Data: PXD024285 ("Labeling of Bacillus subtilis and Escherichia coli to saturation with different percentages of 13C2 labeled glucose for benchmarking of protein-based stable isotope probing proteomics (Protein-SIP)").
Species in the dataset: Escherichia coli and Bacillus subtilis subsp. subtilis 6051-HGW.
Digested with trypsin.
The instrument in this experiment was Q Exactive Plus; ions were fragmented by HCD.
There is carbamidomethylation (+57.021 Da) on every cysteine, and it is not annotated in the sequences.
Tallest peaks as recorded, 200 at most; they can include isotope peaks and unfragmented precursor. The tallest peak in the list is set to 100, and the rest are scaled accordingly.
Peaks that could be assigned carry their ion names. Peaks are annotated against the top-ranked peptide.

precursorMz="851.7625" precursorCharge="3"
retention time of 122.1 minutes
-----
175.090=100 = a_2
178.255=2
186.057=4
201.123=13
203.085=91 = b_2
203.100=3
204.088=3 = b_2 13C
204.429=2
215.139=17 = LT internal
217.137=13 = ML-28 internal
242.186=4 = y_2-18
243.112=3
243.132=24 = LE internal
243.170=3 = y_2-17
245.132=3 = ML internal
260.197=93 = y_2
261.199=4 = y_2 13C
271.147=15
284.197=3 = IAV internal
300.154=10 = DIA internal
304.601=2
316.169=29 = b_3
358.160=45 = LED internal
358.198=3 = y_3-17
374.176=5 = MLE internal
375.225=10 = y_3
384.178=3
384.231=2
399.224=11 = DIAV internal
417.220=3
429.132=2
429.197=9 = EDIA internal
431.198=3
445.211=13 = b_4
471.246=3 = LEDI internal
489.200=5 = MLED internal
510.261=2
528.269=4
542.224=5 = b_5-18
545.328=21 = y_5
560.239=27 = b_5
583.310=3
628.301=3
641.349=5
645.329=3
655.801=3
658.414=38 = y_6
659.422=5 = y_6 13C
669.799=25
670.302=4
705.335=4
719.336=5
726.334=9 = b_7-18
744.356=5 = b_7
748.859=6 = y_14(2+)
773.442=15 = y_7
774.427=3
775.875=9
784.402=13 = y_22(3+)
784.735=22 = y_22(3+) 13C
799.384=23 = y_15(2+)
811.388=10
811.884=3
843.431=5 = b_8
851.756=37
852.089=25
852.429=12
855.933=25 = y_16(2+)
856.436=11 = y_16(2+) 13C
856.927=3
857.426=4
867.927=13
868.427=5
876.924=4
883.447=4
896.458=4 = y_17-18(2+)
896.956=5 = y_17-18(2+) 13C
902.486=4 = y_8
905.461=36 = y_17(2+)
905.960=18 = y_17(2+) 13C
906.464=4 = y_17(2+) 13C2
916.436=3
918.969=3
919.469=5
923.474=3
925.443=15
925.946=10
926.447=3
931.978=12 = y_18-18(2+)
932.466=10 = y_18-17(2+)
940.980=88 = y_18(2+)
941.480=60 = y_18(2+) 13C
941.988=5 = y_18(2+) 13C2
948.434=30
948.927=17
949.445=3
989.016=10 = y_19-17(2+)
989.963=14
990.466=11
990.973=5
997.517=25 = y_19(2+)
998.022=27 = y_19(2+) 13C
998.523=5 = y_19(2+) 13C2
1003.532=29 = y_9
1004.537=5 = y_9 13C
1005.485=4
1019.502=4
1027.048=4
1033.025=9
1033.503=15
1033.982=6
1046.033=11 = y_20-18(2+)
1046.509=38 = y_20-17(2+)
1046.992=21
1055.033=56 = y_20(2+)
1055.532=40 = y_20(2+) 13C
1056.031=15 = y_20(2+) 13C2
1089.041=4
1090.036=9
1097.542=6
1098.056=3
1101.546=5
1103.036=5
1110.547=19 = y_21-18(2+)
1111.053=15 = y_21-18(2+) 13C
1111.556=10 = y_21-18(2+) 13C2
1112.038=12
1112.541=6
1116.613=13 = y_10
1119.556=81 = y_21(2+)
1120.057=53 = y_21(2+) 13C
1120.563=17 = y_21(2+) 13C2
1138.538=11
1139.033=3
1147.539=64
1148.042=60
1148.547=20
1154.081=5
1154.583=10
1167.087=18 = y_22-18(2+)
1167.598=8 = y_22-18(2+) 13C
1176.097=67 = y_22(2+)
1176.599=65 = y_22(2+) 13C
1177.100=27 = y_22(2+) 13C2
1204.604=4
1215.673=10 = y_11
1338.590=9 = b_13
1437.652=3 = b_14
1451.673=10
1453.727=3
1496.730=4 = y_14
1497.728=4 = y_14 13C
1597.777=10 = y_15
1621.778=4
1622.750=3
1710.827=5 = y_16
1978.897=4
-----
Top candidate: AMLEDIAVLTGGEVITEDLGLDLK and a potassium ion in place of a proton (+37.956 Da), position not fixed by the fragments
Certainty: 0.90
Runners-up: none
Protein match: Chaperonin GroEL (groEL, P28598)
Residues: 285-308
Neutral mass: 2552.266 Da